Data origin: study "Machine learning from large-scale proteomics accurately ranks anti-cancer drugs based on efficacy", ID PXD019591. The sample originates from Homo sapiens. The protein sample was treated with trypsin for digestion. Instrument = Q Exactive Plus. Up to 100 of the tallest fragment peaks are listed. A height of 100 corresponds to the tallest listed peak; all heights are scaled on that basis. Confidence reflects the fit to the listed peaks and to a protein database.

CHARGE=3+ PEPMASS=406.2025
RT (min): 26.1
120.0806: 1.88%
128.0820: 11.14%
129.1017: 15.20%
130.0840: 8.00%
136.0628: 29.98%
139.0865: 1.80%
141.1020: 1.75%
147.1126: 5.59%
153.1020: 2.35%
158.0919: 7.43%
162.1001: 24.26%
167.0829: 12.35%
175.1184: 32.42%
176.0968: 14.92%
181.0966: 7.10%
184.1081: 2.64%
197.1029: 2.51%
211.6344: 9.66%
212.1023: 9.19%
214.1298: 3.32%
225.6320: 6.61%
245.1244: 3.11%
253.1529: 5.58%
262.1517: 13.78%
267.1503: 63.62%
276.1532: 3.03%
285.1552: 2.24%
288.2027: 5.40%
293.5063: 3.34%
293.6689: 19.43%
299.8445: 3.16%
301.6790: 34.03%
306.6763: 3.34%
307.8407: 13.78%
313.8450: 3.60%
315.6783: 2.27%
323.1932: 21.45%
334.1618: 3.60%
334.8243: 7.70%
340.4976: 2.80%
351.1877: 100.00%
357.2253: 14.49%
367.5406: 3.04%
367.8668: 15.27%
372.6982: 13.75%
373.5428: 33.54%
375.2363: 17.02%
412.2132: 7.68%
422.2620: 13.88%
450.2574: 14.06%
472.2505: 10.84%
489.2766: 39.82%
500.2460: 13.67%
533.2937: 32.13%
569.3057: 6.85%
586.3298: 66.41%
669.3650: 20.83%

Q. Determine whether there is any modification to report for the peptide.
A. Yes, phosphorylation on T5.

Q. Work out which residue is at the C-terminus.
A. R (arginine).

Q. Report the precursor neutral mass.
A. 1215.586 Da, i.e. (m/z − 1.00728) × 3.

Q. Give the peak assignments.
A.
175.1184: y1+
262.1517: y2+
375.2363: y3+
489.2766: y4+
586.3298: y5+
293.6689: y5++
214.1298: b2+
351.1877: b3+
176.0968: b3++
450.2574: b4+
225.6320: b4++
158.0919: y1-NH3+
245.1244: y2-NH3+
357.2253: y3-H2O+
472.2505: y4-NH3+
569.3057: y5-NH3+
285.1552: y5-NH3++
669.3650: y6-H3PO4+
197.1029: b2-NH3+
334.1618: b3-NH3+
533.2937: b5-H3PO4+
267.1503: b5-H3PO4++
315.6783: b6-H3PO4++
372.6982: b7-H3PO4++
323.1932: a3+
422.2620: a4+
373.5428: prec-H3PO4+++
184.1081: internal-PN-CO
212.1023: internal-PN

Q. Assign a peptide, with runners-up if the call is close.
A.
  RGHVT(ph)PNLSR	99%

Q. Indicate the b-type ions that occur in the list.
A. b2, b3 and b4.

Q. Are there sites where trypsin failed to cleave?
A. The missed-cleavage count is 1, with no cut after R1.

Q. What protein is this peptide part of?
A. Protein Aster-A (GRAMD1A, Q96CP6), residues 273 to 282.